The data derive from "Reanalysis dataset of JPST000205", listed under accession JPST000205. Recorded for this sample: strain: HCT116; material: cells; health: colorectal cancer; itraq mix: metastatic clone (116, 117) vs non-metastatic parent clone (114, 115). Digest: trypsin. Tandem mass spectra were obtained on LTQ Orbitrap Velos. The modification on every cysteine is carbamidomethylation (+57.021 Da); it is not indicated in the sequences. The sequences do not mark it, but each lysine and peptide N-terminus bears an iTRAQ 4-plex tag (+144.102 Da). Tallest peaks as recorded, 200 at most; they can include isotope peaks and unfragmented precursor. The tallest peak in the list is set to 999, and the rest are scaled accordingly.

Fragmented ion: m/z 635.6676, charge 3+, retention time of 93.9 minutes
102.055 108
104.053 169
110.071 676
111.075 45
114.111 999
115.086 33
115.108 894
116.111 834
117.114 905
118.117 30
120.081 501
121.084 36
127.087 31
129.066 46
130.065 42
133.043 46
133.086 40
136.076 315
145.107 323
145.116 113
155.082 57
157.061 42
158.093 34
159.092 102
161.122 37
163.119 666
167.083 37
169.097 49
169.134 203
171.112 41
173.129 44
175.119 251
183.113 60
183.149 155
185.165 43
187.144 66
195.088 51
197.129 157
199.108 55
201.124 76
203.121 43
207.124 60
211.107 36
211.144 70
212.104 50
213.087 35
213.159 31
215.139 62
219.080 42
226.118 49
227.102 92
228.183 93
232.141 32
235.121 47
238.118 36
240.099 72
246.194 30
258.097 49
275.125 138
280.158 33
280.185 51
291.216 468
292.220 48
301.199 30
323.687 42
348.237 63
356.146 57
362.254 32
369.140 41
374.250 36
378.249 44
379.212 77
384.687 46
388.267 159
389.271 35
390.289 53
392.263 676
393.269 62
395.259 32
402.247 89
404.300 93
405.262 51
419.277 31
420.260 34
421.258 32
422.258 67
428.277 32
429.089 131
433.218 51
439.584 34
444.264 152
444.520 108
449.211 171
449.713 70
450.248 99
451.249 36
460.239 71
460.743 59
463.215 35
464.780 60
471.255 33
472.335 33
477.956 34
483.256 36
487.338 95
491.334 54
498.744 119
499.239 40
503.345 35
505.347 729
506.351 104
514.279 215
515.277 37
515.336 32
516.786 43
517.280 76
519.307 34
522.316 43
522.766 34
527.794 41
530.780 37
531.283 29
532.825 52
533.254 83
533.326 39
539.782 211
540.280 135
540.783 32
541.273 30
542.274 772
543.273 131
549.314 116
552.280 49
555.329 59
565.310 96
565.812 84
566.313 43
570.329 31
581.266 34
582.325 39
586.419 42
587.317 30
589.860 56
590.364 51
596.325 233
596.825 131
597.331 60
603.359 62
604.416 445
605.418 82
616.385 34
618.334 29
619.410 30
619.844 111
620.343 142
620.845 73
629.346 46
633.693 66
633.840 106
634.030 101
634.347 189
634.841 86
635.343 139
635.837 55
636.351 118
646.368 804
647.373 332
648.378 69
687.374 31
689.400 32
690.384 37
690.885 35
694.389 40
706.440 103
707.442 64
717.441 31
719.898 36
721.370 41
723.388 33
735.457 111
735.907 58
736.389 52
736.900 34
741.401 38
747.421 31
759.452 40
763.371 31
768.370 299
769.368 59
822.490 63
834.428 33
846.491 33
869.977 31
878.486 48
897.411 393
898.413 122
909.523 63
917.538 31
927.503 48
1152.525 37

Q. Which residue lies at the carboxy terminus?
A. K, that is, lysine.

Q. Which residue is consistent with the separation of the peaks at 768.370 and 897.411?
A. A difference of 129.041 is observed; it matches glutamate (E), residue mass 129.043.

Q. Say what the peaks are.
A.
* 291.216 = y1
* 392.263 = y2
* 505.347 = y3
* 604.416 = y4
* 735.457 = y5
* 822.490 = y6
* 909.523 = y7
* 633.840 = y10^2+
* 232.141 = b1
* 379.212 = b2
* 542.274 = b3
* 768.370 = b5
* 897.411 = b6
* 374.250 = y2-H2O
* 487.338 = y3-H2O
* 717.441 = y5-H2O
* 1152.525 = b9-H2O
* 514.279 = a3
* 356.146 = internal-PEE
* 102.055 = immonium E
* 104.053 = immonium M
* 120.081 = immonium F
* 136.076 = immonium Y
* 114.111 = reporter
* 115.108 = reporter
* 116.111 = reporter
* 117.114 = reporter
* 118.117 = reporter isotope
* 121.084 = immonium F isotope
* 292.220 = y1 isotope
* 393.269 = y2 isotope
* 506.351 = y3 isotope
* 515.277 = a3 isotope
* 543.273 = b3 isotope
* 605.418 = y4 isotope
* 769.368 = b5 isotope
* 898.413 = b6 isotope

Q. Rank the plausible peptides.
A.
1. SFYPEEVSSMVLTK, 99%